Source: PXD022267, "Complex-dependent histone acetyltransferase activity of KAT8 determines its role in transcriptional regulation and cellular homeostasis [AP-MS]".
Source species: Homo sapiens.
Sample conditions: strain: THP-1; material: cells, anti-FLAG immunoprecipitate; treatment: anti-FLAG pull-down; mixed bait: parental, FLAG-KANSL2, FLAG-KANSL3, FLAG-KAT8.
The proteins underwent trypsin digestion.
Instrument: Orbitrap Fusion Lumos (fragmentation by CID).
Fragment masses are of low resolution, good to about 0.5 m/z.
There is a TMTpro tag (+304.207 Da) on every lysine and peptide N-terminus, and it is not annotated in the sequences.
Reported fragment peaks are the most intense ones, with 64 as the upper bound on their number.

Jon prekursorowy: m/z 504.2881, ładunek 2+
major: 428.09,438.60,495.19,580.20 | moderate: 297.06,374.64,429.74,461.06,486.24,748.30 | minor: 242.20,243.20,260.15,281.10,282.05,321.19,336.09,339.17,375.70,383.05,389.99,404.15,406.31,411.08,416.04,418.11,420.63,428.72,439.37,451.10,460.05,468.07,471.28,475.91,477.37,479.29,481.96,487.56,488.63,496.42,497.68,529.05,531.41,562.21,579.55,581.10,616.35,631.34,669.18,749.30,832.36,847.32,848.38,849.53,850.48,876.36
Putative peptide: SSTPAQL
Posterior probability: 0.98
Observed mass: 1006.562 Da | Peptide ends: one end was not made by the enzyme | Order taken from the database: S1-T3, P4-A5
Identified fragments: 260.15 -> y2, 428.09 -> y4, 580.20 -> b3, 748.30 -> b5, 876.36 -> b6, 411.08 -> y4-NH3, 461.06 -> b2-H2O, 495.19 -> precursor-H2O++, 581.10 -> b3 isotope, 749.30 -> b5 isotope